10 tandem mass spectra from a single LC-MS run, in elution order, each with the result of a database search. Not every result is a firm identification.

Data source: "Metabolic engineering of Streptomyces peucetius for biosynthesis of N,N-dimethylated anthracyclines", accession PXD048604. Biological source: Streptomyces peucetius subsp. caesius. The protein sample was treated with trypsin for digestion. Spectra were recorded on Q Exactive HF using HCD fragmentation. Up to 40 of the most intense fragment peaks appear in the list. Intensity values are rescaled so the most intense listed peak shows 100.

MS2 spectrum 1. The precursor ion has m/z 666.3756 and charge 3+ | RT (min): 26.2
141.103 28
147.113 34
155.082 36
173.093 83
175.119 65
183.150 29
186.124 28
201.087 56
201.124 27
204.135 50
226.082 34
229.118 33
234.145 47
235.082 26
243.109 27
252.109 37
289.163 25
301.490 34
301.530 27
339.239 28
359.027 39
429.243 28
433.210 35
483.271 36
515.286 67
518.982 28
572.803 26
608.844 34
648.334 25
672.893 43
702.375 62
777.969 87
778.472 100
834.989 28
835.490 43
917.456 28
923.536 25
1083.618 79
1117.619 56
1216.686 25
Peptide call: AEQNPLKVHNLRPAPGAK[+57.0215]
Confidence in the match: outside chance, 25%
Competing matches: AEQNPLKVH[+57.0215]NLRPAPGAK - outside chance, 15%
Positional isomers that this scan does not fully resolve.
Measured neutral mass: 1996.105 Da
Assigned peaks (top candidate): [(173.093, "a2"), (186.124, "y1-H2O"), (201.087, "b2"), (204.135, "y1"), (339.239, "int PLK"), (429.243, "y4"), (608.844, "y11^2"), (672.893, "y12^2"), (777.969, "y14^2"), (778.472, "y14^2 M+1"), (834.989, "y15^2"), (835.490, "y15^2 M+1"), (1117.619, "y10"), (1216.686, "y11")]

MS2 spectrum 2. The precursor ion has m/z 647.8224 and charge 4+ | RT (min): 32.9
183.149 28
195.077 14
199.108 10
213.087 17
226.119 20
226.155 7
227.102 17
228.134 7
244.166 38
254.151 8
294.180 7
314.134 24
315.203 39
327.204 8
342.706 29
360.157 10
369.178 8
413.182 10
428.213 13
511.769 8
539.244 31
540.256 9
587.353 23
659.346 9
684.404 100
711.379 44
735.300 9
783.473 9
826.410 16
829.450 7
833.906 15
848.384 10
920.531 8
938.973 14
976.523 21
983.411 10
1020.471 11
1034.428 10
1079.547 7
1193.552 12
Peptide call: TAPESPQPIADDDDKSHVPPLTTR with an M+1 precursor
Confidence in the match: probable, 90%
Competing matches: n/a
Bonds covered: 6 of 23
Measured neutral mass: 2587.260 Da (M+1 peak)
Assigned peaks: [(294.180, "y5^2"), (314.134, "int PES"), (342.706, "y6^2"), (539.244, "int PESPQ"), (587.353, "y5"), (684.404, "y6"), (783.473, "y7"), (833.906, "y15^2"), (920.531, "y8"), (938.973, "y17^2")]

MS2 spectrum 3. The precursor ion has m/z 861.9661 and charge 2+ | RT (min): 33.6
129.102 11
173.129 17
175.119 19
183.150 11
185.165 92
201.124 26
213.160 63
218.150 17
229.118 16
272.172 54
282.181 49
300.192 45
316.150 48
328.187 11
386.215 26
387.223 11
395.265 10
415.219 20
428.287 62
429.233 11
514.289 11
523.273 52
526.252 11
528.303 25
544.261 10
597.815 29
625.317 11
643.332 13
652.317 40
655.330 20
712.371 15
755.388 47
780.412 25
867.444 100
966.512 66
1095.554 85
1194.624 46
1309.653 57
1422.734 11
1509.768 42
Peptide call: VISLDVEVSKEHNPR with an M+1 precursor
Confidence in the match: secure, 99%
Competing matches: n/a
Bonds covered: 13 of 14
Protein: Ribosome hibernation promoting factor (raiA, A0ABY6I600)
Measured neutral mass: 1721.918 Da (M+1 peak)
Assigned peaks: [(173.129, "int IS-CO"), (175.119, "y1"), (185.165, "a2"), (201.124, "int IS"), (213.160, "b2"), (229.118, "int LD"), (272.172, "y2"), (282.181, "b3-H2O"), (300.192, "b3"), (316.150, "int SLD"), (328.187, "int LDV"), (386.215, "y3"), (395.265, "b4-H2O"), (415.219, "int SLDV"), (429.233, "int ISLD"), (523.273, "y4"), (528.303, "b5"), (597.815, "y10^2"), (652.317, "y5"), (655.330, "y11^2"), (755.388, "y13^2"), (780.412, "y6"), (867.444, "y7"), (966.512, "y8"), (1095.554, "y9"), (1194.624, "y10"), (1309.653, "y11"), (1422.734, "y12"), (1509.768, "y13")]

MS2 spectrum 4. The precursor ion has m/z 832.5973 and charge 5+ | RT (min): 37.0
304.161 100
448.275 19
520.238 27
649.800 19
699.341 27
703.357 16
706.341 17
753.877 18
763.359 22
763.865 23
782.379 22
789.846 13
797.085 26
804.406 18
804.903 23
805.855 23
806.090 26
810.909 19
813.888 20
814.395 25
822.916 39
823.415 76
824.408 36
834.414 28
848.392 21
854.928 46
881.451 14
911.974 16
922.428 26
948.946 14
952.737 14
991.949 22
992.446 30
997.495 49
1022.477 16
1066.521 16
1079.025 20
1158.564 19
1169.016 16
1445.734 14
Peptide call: LRDAGADAYNHNLNTSEGTYGDITTTHTYADRVDTVTK with an M+2 precursor
Confidence in the match: probable, 85%
Competing matches: n/a
Bonds covered: 12 of 37
Protein: Biotin synthase (bioB, A0ABY6I1J7)
Measured neutral mass: 4157.950 Da (M+2 peak)
Assigned peaks: [(448.275, "y4"), (649.800, "b12^2"), (699.341, "b7"), (703.357, "y12^2"), (706.341, "b13^2"), (753.877, "y13^2"), (763.359, "b14^2"), (763.865, "b14^2 M+1"), (804.406, "y14^2"), (804.903, "y14^2 M+1"), (813.888, "b15^2"), (814.395, "b15^2 M+1"), (848.392, "b16-H2O^2"), (854.928, "y15^2"), (991.949, "b19-H2O^2"), (992.446, "b19-NH3^2"), (997.495, "y18^2"), (1079.025, "y19^2")]

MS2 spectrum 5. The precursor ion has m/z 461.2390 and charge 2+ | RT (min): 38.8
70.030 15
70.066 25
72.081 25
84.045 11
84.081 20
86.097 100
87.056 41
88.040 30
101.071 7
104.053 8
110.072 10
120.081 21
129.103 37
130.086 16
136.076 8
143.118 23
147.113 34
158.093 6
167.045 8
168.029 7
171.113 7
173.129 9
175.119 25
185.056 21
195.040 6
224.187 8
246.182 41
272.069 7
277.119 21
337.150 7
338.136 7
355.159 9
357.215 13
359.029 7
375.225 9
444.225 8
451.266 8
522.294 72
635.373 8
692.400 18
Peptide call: NN[+0.9840]GIFEVK
Confidence in the match: probable, 90%
Competing matches: N[+0.9840]NGIFEVK - outside chance, 10%
Positional isomers that this scan does not fully resolve.
Bonds covered: 6 of 7
Protein: ATP-binding cassette domain-containing protein (OGH68_29065, A0ABY6IG06)
Measured neutral mass: 920.463 Da
Assigned peaks (top candidate): [(72.081, "Imm-V"), (84.045, "Imm-E-H2O"), (84.081, "Imm-K-NH3"), (86.097, "Imm-L/I"), (87.056, "a1"), (120.081, "Imm-F"), (129.103, "y1-H2O"), (130.086, "y1-NH3"), (143.118, "int GI-CO"), (147.113, "y1"), (171.113, "int GI"), (246.182, "y2"), (277.119, "int FE"), (357.215, "y3-H2O"), (375.225, "y3"), (522.294, "y4"), (635.373, "y5"), (692.400, "y6")]

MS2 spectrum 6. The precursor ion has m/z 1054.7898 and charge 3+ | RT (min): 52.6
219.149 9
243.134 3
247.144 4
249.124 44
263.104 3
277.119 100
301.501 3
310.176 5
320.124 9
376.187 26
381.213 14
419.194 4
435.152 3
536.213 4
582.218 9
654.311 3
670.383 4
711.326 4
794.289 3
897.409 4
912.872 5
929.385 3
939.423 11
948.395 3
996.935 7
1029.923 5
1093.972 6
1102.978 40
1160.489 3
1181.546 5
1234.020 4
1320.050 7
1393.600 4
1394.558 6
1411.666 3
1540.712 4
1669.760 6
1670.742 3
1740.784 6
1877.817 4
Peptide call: FEVFGDFDPDDHAEETEQRWGGTDAYK with an M+1 precursor
Confidence in the match: secure, 99%
Competing matches: n/a
Bonds covered: 17 of 26
Measured neutral mass: 3161.348 Da (M+1 peak)
Assigned peaks: [(219.149, "int VF-CO"), (247.144, "int VF"), (249.124, "a2"), (263.104, "int DF"), (277.119, "b2"), (310.176, "y2"), (320.124, "int FGD"), (376.187, "b3"), (381.213, "y3"), (419.194, "int VFGD"), (435.152, "int GDFD"), (536.213, "int PDDHA"), (654.311, "y6"), (711.326, "y7"), (897.409, "y8"), (939.423, "y16^2"), (996.935, "y17^2"), (1093.972, "y19-H2O^2"), (1102.978, "y19^2"), (1160.489, "y20^2"), (1234.020, "y21^2"), (1320.050, "y23^2"), (1393.600, "y24^2"), (1411.666, "y12"), (1540.712, "y13"), (1669.760, "y14"), (1740.784, "y15"), (1877.817, "y16")]

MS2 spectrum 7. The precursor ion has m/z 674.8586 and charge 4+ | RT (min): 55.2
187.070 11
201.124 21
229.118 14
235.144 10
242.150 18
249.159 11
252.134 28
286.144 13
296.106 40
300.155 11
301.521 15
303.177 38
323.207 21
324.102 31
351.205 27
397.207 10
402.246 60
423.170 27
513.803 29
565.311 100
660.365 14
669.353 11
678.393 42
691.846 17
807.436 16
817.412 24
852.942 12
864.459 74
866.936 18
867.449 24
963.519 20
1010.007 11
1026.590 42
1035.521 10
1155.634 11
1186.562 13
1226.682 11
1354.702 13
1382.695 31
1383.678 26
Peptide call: C[+57.0215]YVLDEHLRPVPPGVVGELYVAGR with an M+1 precursor
Confidence in the match: secure, 99%
Competing matches: n/a
Bonds covered: 12 of 23
Measured neutral mass: 2695.405 Da (M+1 peak)
Assigned peaks: [(187.070, "int GE"), (201.124, "int LD-CO"), (229.118, "int LD"), (252.134, "int PPG"), (296.106, "a2"), (300.155, "int GEL"), (303.177, "y3"), (324.102, "b2"), (351.205, "int VPPG"), (402.246, "y4"), (423.170, "b3"), (565.311, "y5"), (678.393, "y6"), (691.846, "b11^2"), (807.436, "y7"), (817.412, "b14^2"), (864.459, "y8"), (866.936, "b15^2"), (963.519, "y9"), (1186.562, "b9"), (1354.702, "a11"), (1382.695, "b11")]

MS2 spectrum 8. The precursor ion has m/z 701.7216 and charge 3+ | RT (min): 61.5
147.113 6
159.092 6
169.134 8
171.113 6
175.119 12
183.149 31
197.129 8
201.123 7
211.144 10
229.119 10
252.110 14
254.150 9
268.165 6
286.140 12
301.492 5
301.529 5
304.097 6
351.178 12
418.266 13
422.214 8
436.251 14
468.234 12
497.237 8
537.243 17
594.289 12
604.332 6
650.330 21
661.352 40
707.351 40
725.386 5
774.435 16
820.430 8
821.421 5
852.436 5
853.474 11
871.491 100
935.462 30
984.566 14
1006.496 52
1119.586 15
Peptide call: [+57.0215]-GHVADLGLDAIIPIGGEGTLK
Confidence in the match: uncertain, 55%
Competing matches: GH[+57.0215]VADLGLDAIIPIGGEGTLK - outside chance, 20%
Positional isomers that this scan does not fully resolve.
Measured neutral mass: 2102.143 Da
Assigned peaks (top candidate): [(147.113, "y1"), (171.113, "int VA"), (183.149, "int IP-CO"), (201.123, "y4-NH3^2"), (211.144, "int IP"), (229.119, "int DL"), (252.110, "b2"), (268.165, "int PIG"), (286.140, "int VAD"), (351.178, "b3"), (418.266, "y4"), (422.214, "b4"), (436.251, "y9^2"), (468.234, "b9^2"), (537.243, "b5"), (604.332, "y6"), (650.330, "b6"), (661.352, "y7"), (707.351, "b7"), (774.435, "y8"), (820.430, "b8"), (853.474, "y9-H2O"), (871.491, "y9"), (935.462, "b9"), (984.566, "y10"), (1006.496, "b10"), (1119.586, "b11")]

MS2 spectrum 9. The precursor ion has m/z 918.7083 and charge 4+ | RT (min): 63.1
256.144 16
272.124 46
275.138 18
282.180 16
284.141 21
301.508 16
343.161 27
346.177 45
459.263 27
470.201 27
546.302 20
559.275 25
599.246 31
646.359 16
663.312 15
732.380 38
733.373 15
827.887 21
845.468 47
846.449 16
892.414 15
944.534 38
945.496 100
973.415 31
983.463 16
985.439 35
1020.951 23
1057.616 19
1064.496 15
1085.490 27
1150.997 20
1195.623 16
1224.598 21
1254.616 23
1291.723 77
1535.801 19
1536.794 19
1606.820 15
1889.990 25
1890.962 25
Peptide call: AAEAADC[+57.0215]AGRPLAAAN[+0.9840]SALPWADEPHLVLWQAATR
Confidence in the match: favoured, 80%
Competing matches: n/a
Measured neutral mass: 3670.804 Da
Assigned peaks: [(256.144, "int PW-CO"), (272.124, "b3"), (282.180, "int PLA"), (284.141, "int PW"), (343.161, "b4"), (470.201, "int PWAD"), (546.302, "y5"), (599.246, "int PWADE"), (646.359, "y11^2"), (663.312, "b14^2"), (732.380, "y6"), (845.468, "y7"), (944.534, "y8"), (945.496, "y16^2"), (973.415, "b10"), (1057.616, "y9"), (1291.723, "y11"), (1535.801, "y13"), (1536.794, "y13 M+1"), (1606.820, "y14"), (1889.990, "y16")]

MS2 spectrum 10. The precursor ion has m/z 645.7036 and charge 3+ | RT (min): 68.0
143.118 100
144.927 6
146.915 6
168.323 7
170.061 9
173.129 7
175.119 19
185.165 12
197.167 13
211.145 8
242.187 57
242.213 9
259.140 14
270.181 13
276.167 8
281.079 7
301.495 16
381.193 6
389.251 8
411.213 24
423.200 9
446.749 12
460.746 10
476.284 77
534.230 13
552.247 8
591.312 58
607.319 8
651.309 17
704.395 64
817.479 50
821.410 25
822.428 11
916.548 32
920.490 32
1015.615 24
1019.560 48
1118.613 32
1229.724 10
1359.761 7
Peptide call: [+57.0215]-LVELGHDVVVLLDSITR
Confidence in the match: uncertain, 60%
Competing matches: n/a
Measured neutral mass: 1934.089 Da
Assigned peaks: [(143.118, "a1"), (175.119, "y1"), (242.187, "a2"), (259.140, "y2-NH3"), (270.181, "b2"), (276.167, "y2"), (389.251, "y3"), (411.213, "b7^2"), (423.200, "int LGHD"), (460.746, "b8^2"), (476.284, "y4"), (591.312, "y5"), (704.395, "y6"), (817.479, "y7"), (821.410, "b7"), (916.548, "y8"), (920.490, "b8"), (1015.615, "y9"), (1019.560, "b9"), (1118.613, "b10"), (1229.724, "y11")]